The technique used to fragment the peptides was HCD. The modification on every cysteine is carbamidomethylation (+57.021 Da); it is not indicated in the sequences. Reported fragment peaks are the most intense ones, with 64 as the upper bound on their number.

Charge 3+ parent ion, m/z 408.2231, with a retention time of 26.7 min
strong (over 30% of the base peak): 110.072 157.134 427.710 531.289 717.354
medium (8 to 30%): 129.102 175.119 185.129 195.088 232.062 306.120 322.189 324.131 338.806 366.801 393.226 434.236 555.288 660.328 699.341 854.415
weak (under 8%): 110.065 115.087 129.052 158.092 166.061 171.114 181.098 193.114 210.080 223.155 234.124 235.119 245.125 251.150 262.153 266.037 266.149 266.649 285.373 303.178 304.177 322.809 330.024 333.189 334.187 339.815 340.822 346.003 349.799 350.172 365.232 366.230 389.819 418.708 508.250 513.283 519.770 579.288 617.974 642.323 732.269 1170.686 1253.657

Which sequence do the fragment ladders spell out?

The precursor has m/z 408.2231 and charge 3+, which gives a neutral mass of 1221.647 Da.

y series, C-terminal end first, starting from the mass of water plus a proton (19.018):
y1 175.119: +156.101 = R
y2 262.153: +87.034 = S
y3 333.189: +71.036 = A
y4 434.236: +101.047 = T
y5 531.289: +97.053 = P
y6 660.328: +129.039 = E
y7 717.354: +57.026 = G
y8 854.415: +137.061 = H
Remaining mass between the last y ion and MH+: 368.24 = a stretch that the mass alone does not identify

Putting the steps together: {368.24}HGEPTASR. This is not a full sequence.

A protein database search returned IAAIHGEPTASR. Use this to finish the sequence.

368.24 = IAAI (calculated 368.242)
The peptide's calculated mass is 1221.647 Da.

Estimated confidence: high
Marked peaks: 110.07 imm. H | 157.13 a2 | 158.09 y1-NH3 | 175.12 y1 | 185.13 b2 | 195.09 int. HG | 223.16 int. IH-CO | 245.13 y2-NH3 | 251.15 int. IH | 262.15 y2 | 266.15 y5^2+ | 306.12 int. HGE-H2O | 322.19 int. AIH | 324.13 int. HGE | 333.19 y3 | 350.17 y7-H2O^2+ | 393.23 int. AAIH | 418.71 y8-H2O^2+ | 427.71 y8^2+ | 434.24 y4 | 513.28 y5-H2O | 519.77 y10^2+ | 531.29 y5 | 555.29 y11^2+ | 642.32 y6-H2O | 660.33 y6 | 699.34 y7-H2O | 717.35 y7 | 854.42 y8